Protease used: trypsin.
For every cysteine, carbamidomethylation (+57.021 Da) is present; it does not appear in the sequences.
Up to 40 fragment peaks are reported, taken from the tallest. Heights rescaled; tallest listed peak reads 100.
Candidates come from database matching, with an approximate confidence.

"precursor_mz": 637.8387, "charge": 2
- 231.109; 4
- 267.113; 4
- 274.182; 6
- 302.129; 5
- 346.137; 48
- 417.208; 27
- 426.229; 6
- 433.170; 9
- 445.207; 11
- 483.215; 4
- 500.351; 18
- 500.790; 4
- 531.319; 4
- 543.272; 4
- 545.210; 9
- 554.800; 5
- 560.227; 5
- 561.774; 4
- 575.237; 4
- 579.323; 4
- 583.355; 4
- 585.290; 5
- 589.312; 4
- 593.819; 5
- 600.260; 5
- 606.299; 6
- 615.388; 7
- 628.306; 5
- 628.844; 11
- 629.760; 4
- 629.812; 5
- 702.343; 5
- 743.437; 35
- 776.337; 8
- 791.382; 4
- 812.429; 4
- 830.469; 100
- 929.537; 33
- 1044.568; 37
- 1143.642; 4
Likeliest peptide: MVDVSQDLIVR, 0.99
Monoisotopic mass: 1273.6700 Da | Intensity explained: 64% | Bonds covered: 8 of 10 | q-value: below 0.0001 | Order not fixed by the main ion series: V10-R11
Explained peaks: y2 (274.18), b3 (346.14), b4 (445.21), y4 (500.35), y5 (615.39), parent-H2O++ (628.84), y6 (743.44), y7 (830.47), y8 (929.54), y9 (1044.57), y10 (1143.64)